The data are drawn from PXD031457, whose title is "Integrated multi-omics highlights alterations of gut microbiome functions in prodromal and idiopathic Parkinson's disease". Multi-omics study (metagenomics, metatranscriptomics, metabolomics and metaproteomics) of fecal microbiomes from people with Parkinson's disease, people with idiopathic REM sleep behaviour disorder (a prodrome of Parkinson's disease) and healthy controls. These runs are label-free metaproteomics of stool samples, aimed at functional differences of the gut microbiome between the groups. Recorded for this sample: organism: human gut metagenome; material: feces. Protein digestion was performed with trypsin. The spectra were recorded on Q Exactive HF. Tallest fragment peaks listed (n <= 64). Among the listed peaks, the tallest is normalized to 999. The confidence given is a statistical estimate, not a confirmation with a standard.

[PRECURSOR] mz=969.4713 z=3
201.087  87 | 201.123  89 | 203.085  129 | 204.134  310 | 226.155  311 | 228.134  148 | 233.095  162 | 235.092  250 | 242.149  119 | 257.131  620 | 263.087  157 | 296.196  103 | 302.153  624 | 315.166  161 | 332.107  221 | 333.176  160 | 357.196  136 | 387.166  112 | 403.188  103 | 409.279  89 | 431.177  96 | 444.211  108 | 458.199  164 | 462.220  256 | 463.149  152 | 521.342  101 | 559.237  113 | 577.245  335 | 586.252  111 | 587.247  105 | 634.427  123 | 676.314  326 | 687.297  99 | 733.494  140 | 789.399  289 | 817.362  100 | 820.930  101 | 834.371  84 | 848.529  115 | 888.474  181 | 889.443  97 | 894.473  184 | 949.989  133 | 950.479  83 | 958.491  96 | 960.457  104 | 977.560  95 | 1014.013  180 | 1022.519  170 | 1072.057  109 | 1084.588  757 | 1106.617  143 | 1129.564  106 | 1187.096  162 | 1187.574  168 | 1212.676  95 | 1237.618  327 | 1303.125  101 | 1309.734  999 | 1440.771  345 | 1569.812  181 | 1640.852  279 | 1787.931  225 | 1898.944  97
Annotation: 201.087: internal-AE; 203.085: internal-AM; 204.134: y2; 226.155: internal-PK; 228.134: internal-VQ; 233.095: internal-MT; 235.092: internal-MM-CO; 263.087: internal-MM; 296.196: internal-PVV; 302.153: b3; 315.166: y3-H2O; 332.107: internal-TDD; 333.176: y3; 357.196: internal-MPK; 409.279: internal-PVVI; 431.177: internal-TDDV; 444.211: y4-H2O; 462.220: y4; 463.149: internal-MTDD; 521.342: internal-PKPVV; 559.237: y5-H2O; 577.245: y5; 634.427: internal-PKPVVI; 676.314: y6; 789.399: y7; 820.930: y15++; 888.474: y8; 894.473: y16++; 949.989: y17-NH3++; 958.491: y17++; 1014.013: y18-NH3++; 1022.519: y18++; 1072.057: y19++; 1084.588: y10; 1129.564: y20++; 1187.096: y21++; 1212.676: y11; 1237.618: y22++; 1303.125: y23++; 1309.734: y12; 1440.771: y13; 1569.812: y14; 1640.852: y15; 1787.931: y16; 1898.944: y17-NH3
Likeliest peptide: VAMMTDDVQQFAEMPKPVVIVDEEGK
Confidence: 0.99
Runners-up: nothing close
Mods: none; Precursor error: +0.3 ppm; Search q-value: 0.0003